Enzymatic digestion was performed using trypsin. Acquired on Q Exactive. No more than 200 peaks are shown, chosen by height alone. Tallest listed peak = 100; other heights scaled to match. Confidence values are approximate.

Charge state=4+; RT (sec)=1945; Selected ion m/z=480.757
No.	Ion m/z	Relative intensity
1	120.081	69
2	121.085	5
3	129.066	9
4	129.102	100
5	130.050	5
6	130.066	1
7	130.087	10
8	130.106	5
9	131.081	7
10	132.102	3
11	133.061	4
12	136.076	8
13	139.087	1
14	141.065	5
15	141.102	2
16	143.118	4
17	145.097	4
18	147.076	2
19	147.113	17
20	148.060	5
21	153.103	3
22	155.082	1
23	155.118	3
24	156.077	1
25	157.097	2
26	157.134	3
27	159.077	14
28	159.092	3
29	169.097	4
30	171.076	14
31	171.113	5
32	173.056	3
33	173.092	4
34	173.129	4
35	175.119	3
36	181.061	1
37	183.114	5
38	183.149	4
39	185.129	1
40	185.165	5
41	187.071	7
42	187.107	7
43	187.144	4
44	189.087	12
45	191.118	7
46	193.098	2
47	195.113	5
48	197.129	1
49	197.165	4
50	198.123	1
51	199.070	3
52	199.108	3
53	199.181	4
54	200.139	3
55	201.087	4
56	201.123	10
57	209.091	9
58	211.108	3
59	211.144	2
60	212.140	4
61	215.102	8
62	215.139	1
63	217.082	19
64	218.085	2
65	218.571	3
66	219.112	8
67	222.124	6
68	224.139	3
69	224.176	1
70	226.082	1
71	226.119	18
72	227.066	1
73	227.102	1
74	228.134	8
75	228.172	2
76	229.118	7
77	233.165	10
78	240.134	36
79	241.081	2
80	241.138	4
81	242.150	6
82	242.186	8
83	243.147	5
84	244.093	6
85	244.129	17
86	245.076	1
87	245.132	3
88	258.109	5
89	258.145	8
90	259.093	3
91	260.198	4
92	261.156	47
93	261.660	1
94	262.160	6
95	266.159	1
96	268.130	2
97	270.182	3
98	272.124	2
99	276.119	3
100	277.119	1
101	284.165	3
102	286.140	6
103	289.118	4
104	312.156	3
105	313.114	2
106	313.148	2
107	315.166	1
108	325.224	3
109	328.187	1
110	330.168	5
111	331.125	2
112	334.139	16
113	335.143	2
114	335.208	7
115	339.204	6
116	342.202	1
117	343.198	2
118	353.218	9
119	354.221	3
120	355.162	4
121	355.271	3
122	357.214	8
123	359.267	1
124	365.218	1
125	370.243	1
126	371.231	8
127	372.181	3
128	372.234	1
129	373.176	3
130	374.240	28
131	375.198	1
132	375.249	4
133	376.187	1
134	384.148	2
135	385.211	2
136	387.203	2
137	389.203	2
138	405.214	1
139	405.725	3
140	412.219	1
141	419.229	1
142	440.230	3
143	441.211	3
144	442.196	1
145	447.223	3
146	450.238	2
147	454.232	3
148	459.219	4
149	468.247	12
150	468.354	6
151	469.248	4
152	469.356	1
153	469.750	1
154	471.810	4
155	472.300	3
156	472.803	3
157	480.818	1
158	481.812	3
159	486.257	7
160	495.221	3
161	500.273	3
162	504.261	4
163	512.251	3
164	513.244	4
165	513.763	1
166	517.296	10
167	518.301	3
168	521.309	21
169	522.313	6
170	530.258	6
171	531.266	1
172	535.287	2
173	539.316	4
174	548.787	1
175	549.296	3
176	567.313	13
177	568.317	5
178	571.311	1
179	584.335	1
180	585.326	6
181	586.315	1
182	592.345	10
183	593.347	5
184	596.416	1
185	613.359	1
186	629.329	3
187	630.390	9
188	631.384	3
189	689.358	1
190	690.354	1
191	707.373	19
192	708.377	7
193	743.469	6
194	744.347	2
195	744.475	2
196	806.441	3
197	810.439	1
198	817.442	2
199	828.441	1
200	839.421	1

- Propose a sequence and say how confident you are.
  {"EKLDVKDQSAVDAFLNK": "very strong, 99%"}

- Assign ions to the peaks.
  y1-H2O	129.102
imm. F	120.081
y2	261.156
b2-H2O	240.134
y3	374.240
y4	521.309
y6	707.373
y2-NH3	244.129
y1	147.113
int. DAF	334.139
b5-H2O	567.313
b4-H2O	468.247
y5	592.345
y1-NH3	130.087
b3-H2O	353.218
b3	371.231
b2	258.145
b6²⁺	357.214
y6 13C	708.377
y2²⁺	131.081
b4	486.257
b5	585.326
y4 13C	522.313
y2 13C	262.160
int. AVD	286.140
imm. F 13C	121.085
y2-H2O	243.147
b5-H2O 13C	568.317
y5 13C	593.347
b2-H2O 13C	241.138
int. KDQS	459.219
b4-H2O 13C	469.248
y7	806.441
b7-H2O²⁺	405.725
int. DAFL	447.223
b3-H2O 13C	354.221
y2-NH3 13C	245.132
int. DVK	343.198
int. DAF 13C	335.143
int. DQS	331.125
int. DQS-H2O	313.114
b7-H2O	810.439
b9-NH3²⁺	513.763
int. LDV	328.187
b7	828.441
b3 13C	372.234
y6-H2O	689.358
b10-H2O²⁺	548.787

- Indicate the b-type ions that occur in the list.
  b2, b3, b4, b5, b6 and b7.

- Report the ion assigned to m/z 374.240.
  Ion: y3. m/z: 374.240. Corresponds to the last 3 residues (LNK), charge 1+.

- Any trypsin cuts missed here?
  2, after K2 and K6.